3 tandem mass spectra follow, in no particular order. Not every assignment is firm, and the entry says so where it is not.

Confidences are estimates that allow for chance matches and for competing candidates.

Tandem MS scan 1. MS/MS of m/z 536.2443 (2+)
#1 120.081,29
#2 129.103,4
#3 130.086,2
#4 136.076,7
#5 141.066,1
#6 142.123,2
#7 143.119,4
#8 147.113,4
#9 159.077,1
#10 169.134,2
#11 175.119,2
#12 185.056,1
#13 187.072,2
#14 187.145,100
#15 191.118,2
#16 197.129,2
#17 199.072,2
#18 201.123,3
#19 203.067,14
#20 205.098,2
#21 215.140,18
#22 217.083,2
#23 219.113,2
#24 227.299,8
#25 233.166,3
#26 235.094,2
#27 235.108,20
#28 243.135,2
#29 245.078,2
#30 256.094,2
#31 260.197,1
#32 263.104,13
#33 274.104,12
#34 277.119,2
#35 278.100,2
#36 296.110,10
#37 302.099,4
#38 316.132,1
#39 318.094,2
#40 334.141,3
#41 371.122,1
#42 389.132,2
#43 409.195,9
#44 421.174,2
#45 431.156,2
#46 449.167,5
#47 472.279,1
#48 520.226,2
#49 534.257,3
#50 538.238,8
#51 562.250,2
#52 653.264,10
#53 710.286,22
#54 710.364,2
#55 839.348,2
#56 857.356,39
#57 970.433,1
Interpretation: TLFGDELC[Methylthio]K - 0.99
Fragment annotation:
120.08 F immonium
129.10 y1-H2O
130.09 y1-NH3
147.11 y1
187.15 a2
197.13 b2-H2O
205.10 internal FG
215.14 b2
217.08 internal DE-CO
243.14 internal EL
245.08 internal DE
278.10 y2-H2O
296.11 y2
302.10 internal GDE
409.20 y3
449.17 internal FGDE
520.23 y4-H2O
534.26 b5
538.24 y4
653.26 y5
710.29 y6
839.35 y7-H2O
857.36 y7
970.43 y8

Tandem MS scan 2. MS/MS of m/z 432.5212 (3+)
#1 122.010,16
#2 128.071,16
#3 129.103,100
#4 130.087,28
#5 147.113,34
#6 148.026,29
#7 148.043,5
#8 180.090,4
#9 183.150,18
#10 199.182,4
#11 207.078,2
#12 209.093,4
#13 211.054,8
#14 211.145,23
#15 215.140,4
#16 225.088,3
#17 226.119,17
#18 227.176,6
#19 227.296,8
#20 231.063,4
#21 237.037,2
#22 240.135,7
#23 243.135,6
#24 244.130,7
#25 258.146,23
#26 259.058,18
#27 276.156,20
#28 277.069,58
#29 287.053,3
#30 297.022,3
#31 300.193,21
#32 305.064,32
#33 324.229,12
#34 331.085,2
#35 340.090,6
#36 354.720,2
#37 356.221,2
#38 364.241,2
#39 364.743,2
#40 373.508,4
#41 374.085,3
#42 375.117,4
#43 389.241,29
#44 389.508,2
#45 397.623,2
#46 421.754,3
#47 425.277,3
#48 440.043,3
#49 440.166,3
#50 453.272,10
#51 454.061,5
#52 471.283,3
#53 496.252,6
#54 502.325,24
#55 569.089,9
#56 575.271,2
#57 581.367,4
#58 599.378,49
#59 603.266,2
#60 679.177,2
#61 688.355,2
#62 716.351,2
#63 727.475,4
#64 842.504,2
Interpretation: [Delta:H(2)C(2)]-EC[Methylthio]C[Methylthio]DKPLLEK - 0.90
Fragment annotation:
128.07 a1
129.10 y1-H2O
130.09 y1-NH3
147.11 y1
183.15 internal PL-CO
199.18 internal LL-CO
211.15 internal PL
215.14 internal LE-CO
227.18 internal LL
243.14 internal LE
244.13 internal DK
258.15 y2-H2O
276.16 y2
277.07 a2
287.05 b2-H2O
300.19 y5(2+)
305.06 b2
324.23 internal PLL
340.09 b5-H2O(2+)
356.22 internal LLE
364.24 y6(2+)
389.24 y3
397.62 b6(2+)
421.75 y7(2+)
453.27 internal PLLE
454.06 b3
496.25 y8(2+)
502.33 y4
569.09 b4
581.37 y5-H2O
599.38 y5
679.18 b5-H2O
727.48 y6
842.50 y7

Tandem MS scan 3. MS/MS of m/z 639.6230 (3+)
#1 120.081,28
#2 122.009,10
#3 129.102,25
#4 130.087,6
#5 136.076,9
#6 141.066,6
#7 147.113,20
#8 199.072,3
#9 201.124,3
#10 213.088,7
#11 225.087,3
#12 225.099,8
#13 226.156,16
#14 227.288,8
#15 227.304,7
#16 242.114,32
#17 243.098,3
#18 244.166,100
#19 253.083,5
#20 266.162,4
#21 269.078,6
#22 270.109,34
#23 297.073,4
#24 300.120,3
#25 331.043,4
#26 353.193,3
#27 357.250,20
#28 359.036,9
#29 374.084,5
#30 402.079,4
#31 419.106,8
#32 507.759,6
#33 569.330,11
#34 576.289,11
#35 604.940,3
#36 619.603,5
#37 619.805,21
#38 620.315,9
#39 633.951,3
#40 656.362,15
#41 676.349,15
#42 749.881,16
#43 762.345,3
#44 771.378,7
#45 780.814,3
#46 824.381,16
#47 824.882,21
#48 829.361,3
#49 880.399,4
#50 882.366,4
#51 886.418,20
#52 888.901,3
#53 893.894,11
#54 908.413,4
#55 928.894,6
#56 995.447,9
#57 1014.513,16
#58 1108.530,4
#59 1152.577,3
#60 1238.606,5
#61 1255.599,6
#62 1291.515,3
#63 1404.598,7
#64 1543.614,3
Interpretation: [Delta:H(2)C(2)]-NEC[Methylthio]FLSHKDDSPDLPK - 0.80
Fragment annotation:
120.08 F immonium
129.10 y1-H2O
130.09 y1-NH3
141.07 b1
147.11 y1
201.12 internal LS
213.09 internal PD
225.10 internal SH
226.16 y2-H2O
242.11 a2
244.17 y2
253.08 b2-NH3
266.16 internal HK
269.08 internal C[Methylthio]F-CO
270.11 b2
297.07 internal C[Methylthio]F
300.12 internal DSP
353.19 internal SHK
357.25 y3
402.08 b3-NH3
419.11 b3
507.76 y9(2+)
569.33 y5
576.29 y10(2+)
619.81 y11(2+)
633.95 precursor-NH3(3+)
656.36 y6
676.35 y12(2+)
749.88 y13(2+)
780.81 b13(2+)
824.38 y14(2+)
824.88 y14(2+) M+1
886.42 y8
888.90 y15(2+)
1014.51 y9
1238.61 y11

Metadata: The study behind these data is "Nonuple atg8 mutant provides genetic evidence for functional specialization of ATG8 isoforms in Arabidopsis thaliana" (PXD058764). Source organism: Arabidopsis thaliana. Seedlings in ½ MS or nitrogen-free ½ MS overnight, 50 µM biotin 1 h; streptavidin pull-down, on-bead trypsin digestion; nanoLC C18 120 min gradient, Orbitrap Exploris 480 DDA with FAIMS (CV −45/−60/−75 V). Recorded for this sample: strain: Col-0; material: seedlings, 7-day-old; extract: streptavidin pull-down of biotinylated proteins, on-bead trypsin digest. The digesting enzyme was trypsin. Precursors were fragmented using HCD; instrument: Orbitrap Exploris 480.